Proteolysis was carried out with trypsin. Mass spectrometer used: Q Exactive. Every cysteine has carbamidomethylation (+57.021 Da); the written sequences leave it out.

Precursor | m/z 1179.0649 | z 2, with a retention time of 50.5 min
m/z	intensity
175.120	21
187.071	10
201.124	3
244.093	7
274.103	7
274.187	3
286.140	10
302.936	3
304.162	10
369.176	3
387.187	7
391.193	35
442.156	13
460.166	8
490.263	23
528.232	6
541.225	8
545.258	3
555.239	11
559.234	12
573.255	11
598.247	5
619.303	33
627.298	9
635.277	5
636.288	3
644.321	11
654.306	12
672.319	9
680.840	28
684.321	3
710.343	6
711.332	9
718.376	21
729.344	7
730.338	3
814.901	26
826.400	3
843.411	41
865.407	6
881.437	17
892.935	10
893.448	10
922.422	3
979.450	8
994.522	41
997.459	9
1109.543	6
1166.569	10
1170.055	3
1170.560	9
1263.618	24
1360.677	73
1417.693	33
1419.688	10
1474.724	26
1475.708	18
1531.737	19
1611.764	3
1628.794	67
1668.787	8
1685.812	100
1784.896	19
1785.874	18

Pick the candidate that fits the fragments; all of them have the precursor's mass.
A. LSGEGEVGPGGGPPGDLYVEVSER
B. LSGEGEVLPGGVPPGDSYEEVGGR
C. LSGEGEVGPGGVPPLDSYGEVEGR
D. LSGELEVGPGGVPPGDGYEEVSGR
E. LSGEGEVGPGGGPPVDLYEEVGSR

Option A.

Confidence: 99%
Fragment ions: 175.120 is y1, 187.071 is int. GE, 201.124 is b2, 244.093 is int. GEG, 274.103 is int. SGE, 286.140 is int. GEV, 304.162 is y2, 369.176 is b4-H2O, 387.187 is b4, 391.193 is y3, 490.263 is y4, 545.258 is a6, 555.239 is b6-H2O, 573.255 is b6, 619.303 is y5, 644.321 is a7, 654.306 is b7-H2O, 672.319 is b7, 680.840 is y12(2+), 711.332 is b8-H2O, 718.376 is y6, 729.344 is b8, 814.901 is y16(2+), 826.400 is b9, 843.411 is y17(2+), 865.407 is b10-H2O, 881.437 is y7, 892.935 is y18(2+), 922.422 is b11-H2O, 979.450 is b12-H2O, 994.522 is y8, 997.459 is b12, 1109.543 is y9, 1166.569 is y10, 1170.055 is precursor-H2O(2+), 1170.560 is precursor-NH3(2+), 1263.618 is y11, 1360.677 is y12, 1417.693 is y13, 1474.724 is y14, 1531.737 is y15, 1611.764 is y16-NH3, 1628.794 is y16, 1668.787 is y17-NH3, 1685.812 is y17, 1784.896 is y18